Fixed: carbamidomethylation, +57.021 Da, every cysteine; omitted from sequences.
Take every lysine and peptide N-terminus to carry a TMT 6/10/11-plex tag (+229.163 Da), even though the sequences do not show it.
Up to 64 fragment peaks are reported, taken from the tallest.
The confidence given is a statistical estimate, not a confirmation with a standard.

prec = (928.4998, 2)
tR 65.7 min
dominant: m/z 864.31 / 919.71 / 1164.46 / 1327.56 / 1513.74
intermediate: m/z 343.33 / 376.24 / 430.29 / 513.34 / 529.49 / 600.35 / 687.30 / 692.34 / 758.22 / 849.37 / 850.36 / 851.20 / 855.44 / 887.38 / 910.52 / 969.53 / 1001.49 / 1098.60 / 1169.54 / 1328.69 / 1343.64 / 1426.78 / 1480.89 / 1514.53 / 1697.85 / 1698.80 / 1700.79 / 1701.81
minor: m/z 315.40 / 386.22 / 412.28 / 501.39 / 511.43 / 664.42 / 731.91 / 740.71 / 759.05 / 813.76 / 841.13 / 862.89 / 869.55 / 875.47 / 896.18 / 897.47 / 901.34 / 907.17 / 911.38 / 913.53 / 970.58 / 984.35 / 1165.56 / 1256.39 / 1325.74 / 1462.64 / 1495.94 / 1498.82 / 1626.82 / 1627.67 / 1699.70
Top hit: ISVYYNEASSHK
Conf.: 99%
Modified residues: only the fixed ones | Organism: Mus musculus | Precursor neutral mass: 1854.985 Da
Fragment matches:
prec-H2O 2+	919.71
y(11)	1513.74
y(9)	1327.56
y(8)	1164.46
b(7)	1098.60
b(4)	692.34
y(5)	758.22
b(5)	855.44
b(2)	430.29
b(3)	529.49
b(11)	1480.89
y(7)	1001.49
y(2)	513.34
y(9) isotope	1328.69
y(6)	887.38
b(6)	969.53
y(4)	687.30
y(1)	376.24
y(10)	1426.78
b(8)	1169.54
y(3)	600.35
b(1)	343.33
b(10)	1343.64
b(3)-H2O	511.43
b(9)	1256.39
b(10)-H2O	1325.74
a(3) or y(7) 2+	501.39
a(1)	315.40
y(8) isotope	1165.56
b(6) isotope	970.58
b(11)-H2O	1462.64
y(6)-H2O	869.55
b(2)-H2O	412.28
y(7)-NH3	984.35
y(5) isotope	759.05

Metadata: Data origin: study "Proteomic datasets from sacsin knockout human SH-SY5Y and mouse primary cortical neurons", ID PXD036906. The sample material stems from Mus musculus. The peptides result from digestion with trypsin. The experiment used CID for fragmentation. Fragment m/z values are accurate only to about 0.5.